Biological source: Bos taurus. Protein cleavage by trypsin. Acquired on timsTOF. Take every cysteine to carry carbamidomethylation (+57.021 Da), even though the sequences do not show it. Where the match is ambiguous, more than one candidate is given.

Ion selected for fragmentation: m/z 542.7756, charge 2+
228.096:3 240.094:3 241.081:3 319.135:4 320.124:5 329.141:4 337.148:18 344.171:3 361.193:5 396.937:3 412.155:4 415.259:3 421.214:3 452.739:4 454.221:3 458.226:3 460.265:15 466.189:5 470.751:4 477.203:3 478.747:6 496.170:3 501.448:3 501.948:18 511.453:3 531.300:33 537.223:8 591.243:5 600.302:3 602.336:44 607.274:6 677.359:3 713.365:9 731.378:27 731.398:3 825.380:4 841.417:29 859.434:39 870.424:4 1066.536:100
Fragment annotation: {"329.14": "internal-QEA", "337.15": "b3-NH3+", "344.17": "y2-NH3+", "361.19": "y2+", "421.21": "y7-H2O++", "460.27": "y3+", "466.19": "b4-NH3+", "478.75": "y8++", "531.30": "y4+", "537.22": "b5-NH3+", "602.34": "y5+", "607.27": "b6-H2O+", "713.37": "y6-H2O+", "731.38": "y6+", "859.43": "y7+"}
Hits:
1. QPQEAAVWR [99%]
Intensity explained: 50%
Cleavages seen: 7 of 8
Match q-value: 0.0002
Protein match: Prenylcysteine oxidase 1-like (PCYOX1L, Q0P5H1)
Neutral mass: 1083.537 Da
Order not shown by the fragments: W8-R9